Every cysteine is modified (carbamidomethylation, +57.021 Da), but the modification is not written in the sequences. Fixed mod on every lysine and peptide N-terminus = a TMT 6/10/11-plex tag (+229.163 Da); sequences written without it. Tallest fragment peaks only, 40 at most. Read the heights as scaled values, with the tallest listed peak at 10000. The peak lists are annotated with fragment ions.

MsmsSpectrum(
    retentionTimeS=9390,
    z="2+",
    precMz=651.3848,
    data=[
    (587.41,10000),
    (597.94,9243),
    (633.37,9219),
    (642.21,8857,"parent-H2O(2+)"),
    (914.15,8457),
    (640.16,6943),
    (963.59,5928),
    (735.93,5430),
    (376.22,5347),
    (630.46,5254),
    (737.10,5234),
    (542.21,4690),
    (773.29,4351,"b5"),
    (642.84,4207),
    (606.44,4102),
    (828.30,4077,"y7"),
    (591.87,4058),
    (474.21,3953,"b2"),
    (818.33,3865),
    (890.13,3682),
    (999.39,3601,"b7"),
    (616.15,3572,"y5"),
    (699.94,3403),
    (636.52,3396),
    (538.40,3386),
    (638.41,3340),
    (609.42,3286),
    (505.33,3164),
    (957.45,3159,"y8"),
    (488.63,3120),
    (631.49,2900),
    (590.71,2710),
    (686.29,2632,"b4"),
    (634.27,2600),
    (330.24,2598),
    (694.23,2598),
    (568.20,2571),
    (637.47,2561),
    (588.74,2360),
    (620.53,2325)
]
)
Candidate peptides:
1. DELVSILQR - 95%
Modified residues: only the fixed ones
Mass error: -0.2 ppm
Matched intensity: 19%
Cleavages seen: 5 of 8
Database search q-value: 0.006
Source protein: Origin recognition complex subunit 3 (Orc3, Q9JK30)
Residues: 472-480
Species: Mus musculus
Stretches of unproven order: L3-V4, Q8-R9

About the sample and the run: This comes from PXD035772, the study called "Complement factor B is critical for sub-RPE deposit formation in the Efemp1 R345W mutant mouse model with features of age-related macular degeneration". The sample is from Mus musculus. Protease for the digest: trypsin. Acquisition: CID on Orbitrap Fusion Lumos. MS2 resolution: low (0.5 m/z tolerance).